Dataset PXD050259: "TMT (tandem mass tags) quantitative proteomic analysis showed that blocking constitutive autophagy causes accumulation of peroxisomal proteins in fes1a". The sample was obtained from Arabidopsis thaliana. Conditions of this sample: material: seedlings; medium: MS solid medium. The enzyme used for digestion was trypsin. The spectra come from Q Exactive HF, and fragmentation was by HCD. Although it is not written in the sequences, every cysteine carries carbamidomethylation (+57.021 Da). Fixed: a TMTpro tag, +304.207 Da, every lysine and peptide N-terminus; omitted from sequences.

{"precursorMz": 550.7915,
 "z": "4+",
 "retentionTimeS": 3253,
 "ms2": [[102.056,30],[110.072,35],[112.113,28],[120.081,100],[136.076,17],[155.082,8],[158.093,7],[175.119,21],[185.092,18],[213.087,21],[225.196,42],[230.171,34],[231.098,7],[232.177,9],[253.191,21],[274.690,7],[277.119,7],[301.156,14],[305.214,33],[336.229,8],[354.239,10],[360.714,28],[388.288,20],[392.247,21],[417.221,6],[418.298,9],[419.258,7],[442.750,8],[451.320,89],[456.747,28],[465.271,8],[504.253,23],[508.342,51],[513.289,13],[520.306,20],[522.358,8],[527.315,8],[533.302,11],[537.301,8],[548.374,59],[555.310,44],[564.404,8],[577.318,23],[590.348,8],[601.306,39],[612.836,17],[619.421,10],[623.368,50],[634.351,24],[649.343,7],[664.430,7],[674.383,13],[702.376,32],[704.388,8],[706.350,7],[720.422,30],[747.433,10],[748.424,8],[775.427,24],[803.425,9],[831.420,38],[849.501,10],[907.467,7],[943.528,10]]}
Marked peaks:
  175.119 y1 +R
  417.221 y4 +ANG
  504.253 y5 +S
  601.306 y6 +P
  301.156 y6²⁺
  590.348 b3 +DVA
  704.388 b4 +N
  775.427 b5 +A
  456.747 b6²⁺ +H
  513.289 b7²⁺ +I
  577.318 b8²⁺ +Q
  612.836 b9²⁺ +A
  158.093 y1-NH3
  392.247 a1
  747.433 a5
  102.056 immonium E
  110.072 immonium H
  120.081 immonium F
  305.214 tag ion
Top candidate: DVANAHIQAFEVPSANGR, probability 99%
Modified residues: only the fixed ones
Precursor mass error: +0.5 ppm
Share of listed intensity explained: 34%
Backbone bonds with an ion: 11 of 17
Source protein: At5g19440 (At5g19440, Q29Q34)
Residues: 233-250
Order taken from the database: D1-A3, F10-V12, A15-G17